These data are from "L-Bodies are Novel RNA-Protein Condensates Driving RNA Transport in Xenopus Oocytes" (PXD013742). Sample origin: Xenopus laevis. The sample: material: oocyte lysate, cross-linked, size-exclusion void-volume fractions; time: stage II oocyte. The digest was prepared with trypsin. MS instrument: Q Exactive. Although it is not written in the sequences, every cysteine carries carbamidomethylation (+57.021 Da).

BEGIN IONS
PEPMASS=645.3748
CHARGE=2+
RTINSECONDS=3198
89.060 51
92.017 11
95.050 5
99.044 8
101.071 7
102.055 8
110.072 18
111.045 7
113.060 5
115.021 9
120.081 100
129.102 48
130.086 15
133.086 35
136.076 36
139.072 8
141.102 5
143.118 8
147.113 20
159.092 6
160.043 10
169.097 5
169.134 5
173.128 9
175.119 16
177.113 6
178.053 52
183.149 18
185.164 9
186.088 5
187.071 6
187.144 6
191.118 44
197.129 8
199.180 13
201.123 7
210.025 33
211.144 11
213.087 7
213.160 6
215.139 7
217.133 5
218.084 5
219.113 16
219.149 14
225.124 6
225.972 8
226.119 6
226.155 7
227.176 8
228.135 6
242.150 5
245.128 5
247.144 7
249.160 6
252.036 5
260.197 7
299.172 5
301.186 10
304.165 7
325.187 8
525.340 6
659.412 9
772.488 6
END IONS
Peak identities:
120.08 imm(F)
129.10 y1-H2O
191.12 a2
147.11 y1
219.11 b2
130.09 y1-NH3
659.41 y6
102.06 imm(E)
101.07 imm(Q)
260.20 y2
772.49 y7
299.17 int. LGQ
Peptide call: AFEGLLGQTLIK
Match confidence: 90%
Also possible: none close
Modified residues: none
Theoretical neutral mass: 1288.7391 Da
Precursor error: -3.1 ppm
Precursor neutral mass: 1288.735 Da